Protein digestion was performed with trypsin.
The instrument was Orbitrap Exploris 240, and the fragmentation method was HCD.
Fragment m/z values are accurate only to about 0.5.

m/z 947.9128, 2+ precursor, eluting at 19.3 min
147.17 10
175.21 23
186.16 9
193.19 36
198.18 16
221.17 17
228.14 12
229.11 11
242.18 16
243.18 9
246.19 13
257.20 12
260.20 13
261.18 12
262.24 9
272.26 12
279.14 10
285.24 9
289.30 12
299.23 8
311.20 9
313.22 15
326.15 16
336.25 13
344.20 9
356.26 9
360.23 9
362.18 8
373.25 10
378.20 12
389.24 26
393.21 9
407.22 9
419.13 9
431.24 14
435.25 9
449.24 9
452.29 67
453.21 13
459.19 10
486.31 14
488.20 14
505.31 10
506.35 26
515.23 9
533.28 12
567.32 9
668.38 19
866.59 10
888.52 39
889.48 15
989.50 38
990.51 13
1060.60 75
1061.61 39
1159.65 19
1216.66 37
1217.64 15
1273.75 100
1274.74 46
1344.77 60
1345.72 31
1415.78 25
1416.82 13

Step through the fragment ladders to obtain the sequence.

For precursor m/z 947.9128 and charge 2+: neutral mass 1893.811 Da.

We read the y series from the C-terminus, starting from water plus a proton (19.018):
y1 175.21: +156.19 = R
y2 289.30: +114.09 = N
y3 452.29: +162.99 = Y
y4 567.32: +115.03 = D
y5 668.38: +101.06 = T
y7 888.52: +220.14 = a gap that could be G + Y
y8 989.50: +100.98 = T
y9 1060.60: +71.10 = A
y10 1159.65: +99.05 = V
y11 1216.66: +57.01 = G
y12 1273.75: +57.09 = G
y13 1344.77: +71.02 = A
y14 1415.78: +71.01 = A
The whole peptide (MH+) lies 479.04 above the last y ion, matching residues not identified by this step

b series (read from the N-terminus; start 1.007, a proton):
b2 221.17: +220.16 = a gap that could be G + Y
b3 336.25: +115.08 = D
b4 393.21: +56.96 = G

b 393.21 plus y 1415.78 differs from the neutral mass plus two protons by 86.84 = S

Putting the steps together: (220.16 Da)DGSAAGGVAT(220.14 Da)TDYNR. This is not a full sequence.

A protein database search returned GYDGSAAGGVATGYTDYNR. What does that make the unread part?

GY accounts for the 220.16 gap (calc. 220.085).
GY accounts for the 220.14 gap (calc. 220.085).
Calculated mass 1893.813 Da; observed 1893.811 Da.

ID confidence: 99%
Peak labels:
ion	m/z
y12	1273.75
y9	1060.60
y3	452.29
y13	1344.77
y12 M+1	1274.74
y9 M+1	1061.61
y7	888.52
y8	989.50
y11	1216.66
a2	193.19
y13 M+1	1345.72
y14	1415.78
y1	175.21
y10	1159.65
y5	668.38
b2	221.17
y7 M+1	889.48
y11 M+1	1217.64
y14 M+1	1416.82
y3 M+1	453.21
y8 M+1	990.51
b3	336.25
y2	289.30
y2-NH3	272.26
b6-H2O	533.28
y3-NH3	435.25
y4	567.32
b4	393.21